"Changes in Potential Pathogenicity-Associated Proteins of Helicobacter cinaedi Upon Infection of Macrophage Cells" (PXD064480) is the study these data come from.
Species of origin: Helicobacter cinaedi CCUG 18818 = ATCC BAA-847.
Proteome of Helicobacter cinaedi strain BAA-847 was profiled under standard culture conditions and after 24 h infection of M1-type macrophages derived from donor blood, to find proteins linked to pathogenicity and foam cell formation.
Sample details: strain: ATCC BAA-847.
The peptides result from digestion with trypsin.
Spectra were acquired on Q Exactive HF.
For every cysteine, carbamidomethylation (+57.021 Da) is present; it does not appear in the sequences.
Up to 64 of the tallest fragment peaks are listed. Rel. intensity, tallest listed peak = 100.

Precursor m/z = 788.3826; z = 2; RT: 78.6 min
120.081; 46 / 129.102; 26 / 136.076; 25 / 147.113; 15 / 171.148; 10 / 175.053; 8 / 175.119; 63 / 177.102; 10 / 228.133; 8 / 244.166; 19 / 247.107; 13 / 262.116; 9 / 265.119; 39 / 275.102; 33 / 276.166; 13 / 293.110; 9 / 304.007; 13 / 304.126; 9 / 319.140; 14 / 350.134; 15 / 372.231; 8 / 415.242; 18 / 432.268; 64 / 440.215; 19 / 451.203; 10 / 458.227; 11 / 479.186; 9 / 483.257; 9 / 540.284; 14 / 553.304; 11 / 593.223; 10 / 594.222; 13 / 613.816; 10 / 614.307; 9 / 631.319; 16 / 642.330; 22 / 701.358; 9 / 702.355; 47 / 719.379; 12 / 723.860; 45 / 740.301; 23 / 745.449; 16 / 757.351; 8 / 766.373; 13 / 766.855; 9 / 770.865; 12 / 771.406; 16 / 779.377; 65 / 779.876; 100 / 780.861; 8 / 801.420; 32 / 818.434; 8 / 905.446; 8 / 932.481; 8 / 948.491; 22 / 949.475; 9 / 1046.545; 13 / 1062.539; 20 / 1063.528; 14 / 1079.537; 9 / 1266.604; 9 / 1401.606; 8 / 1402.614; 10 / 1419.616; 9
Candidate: EYGFNFVATDTRR 0.99
Theoretical neutral mass: 1574.7478 Da | Mass error: +1.8 ppm | Matched intensity: 67% | Neutral mass: 1574.751 Da | Stretches of unproven order: F6-V7, A8-D10, T11-R12
What each peak is: y1 175.119; y3 432.268; y6 719.379; y8 2+ 483.257; y9 2+ 540.284; y10 2+ 613.816; y11 2+ 642.330; y12 2+ 723.860; b2 293.110; b3 350.134; y3-NH3 415.242; y5-NH3 631.319; y6-H2O 701.358; y6-NH3 702.355; y7-NH3 801.420; y8-NH3 948.491; y9-NH3 1062.539; y11-NH3 1266.604; b2-H2O 275.102; b4-H2O 479.186; b5-NH3 594.222; b6-H2O 740.301; a2 265.119; precursor-H2O 2+ 779.377; precursor-NH3 2+ 779.876; internal FN 262.116; internal GFN 319.140; Imm-F 120.081; Imm-Y 136.076